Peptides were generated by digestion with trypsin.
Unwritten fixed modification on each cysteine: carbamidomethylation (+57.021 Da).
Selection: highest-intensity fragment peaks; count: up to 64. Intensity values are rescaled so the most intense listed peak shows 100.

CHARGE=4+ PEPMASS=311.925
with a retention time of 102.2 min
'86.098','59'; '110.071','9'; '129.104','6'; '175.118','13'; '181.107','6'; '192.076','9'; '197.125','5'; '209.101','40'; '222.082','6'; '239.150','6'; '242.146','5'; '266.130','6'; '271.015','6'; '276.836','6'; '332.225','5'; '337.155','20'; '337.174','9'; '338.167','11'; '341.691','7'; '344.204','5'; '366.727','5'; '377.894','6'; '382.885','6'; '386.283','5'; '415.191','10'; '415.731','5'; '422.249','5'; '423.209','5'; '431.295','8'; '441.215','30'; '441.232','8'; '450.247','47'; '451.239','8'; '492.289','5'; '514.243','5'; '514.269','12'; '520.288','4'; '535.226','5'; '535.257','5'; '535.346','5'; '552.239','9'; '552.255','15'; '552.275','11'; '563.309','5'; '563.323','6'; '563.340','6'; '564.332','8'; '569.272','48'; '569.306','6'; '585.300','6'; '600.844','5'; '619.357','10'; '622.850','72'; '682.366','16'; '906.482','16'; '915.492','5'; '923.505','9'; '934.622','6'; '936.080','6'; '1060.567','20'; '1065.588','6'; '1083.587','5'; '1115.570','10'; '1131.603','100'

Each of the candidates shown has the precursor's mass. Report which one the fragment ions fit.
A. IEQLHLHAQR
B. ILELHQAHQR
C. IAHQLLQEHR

Answer: C (IAHQLLQEHR). Matches (b and y ions) = 2 for A, 2 for B and 10 for C.

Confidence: confident
Fragment assignments:
1131.603: y9
622.850: prec++
86.098: immonium L/I
569.272: y4
450.247: b4
441.215: y3
1060.567: y8
682.366: y5
906.482: y7-NH3
552.255: y4-NH3
175.118: y1
110.071: immonium H
923.505: y7
341.691: y5++
563.323: b5
915.492: b8-H2O
422.249: a4
492.289: internal HQLL
423.209: y3-H2O